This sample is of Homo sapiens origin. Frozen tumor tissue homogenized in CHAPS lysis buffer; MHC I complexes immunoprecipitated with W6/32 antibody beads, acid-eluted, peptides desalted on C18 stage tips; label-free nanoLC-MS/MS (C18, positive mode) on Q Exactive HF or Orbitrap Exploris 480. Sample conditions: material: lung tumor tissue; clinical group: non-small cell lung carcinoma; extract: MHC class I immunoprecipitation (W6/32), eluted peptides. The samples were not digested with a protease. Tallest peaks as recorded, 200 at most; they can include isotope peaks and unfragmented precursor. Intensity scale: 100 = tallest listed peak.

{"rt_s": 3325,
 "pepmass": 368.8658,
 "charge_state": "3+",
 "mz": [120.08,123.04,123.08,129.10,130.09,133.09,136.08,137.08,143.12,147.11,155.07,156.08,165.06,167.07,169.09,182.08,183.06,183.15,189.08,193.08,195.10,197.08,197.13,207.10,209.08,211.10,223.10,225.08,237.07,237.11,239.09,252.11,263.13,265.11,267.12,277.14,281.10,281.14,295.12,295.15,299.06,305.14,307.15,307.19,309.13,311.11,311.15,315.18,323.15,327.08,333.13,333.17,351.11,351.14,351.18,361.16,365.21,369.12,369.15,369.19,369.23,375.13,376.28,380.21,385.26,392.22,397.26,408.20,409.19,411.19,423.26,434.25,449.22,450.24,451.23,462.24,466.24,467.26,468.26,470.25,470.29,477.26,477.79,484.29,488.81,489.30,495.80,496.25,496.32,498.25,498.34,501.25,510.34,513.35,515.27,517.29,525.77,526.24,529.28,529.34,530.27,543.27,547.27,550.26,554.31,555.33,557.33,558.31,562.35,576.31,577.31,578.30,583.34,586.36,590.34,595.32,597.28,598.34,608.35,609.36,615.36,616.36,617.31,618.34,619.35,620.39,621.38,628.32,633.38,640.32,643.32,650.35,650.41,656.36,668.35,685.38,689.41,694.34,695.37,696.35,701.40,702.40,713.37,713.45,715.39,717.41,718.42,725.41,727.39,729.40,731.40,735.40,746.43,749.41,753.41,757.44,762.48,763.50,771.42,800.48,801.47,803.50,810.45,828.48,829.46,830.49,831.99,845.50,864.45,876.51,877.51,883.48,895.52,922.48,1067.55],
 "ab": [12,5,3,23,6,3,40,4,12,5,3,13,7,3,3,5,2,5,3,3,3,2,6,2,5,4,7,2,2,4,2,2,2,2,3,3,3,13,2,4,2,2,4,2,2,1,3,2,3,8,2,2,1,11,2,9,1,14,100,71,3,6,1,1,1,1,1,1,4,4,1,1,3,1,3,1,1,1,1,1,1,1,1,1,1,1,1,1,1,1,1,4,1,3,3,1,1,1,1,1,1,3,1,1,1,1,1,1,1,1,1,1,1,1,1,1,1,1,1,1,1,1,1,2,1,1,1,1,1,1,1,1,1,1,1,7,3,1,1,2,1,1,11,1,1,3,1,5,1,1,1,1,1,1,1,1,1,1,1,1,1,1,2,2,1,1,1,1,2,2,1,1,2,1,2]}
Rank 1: GLYKNHPLY, probability 0.80
Annotation: 182.08 y(1) | 392.22 y(3) | 529.28 y(4) | 643.32 y(5) | 771.42 y(6) | 576.31 b(5) | 713.37 b(6) | 558.31 b(5)-H2O | 695.37 b(6)-H2O | 696.35 b(6)-NH3 | 143.12 a(2) | 685.38 a(6) | 136.08 imm. Y | 137.08 imm. Y iso1 | 577.31 b(5) iso1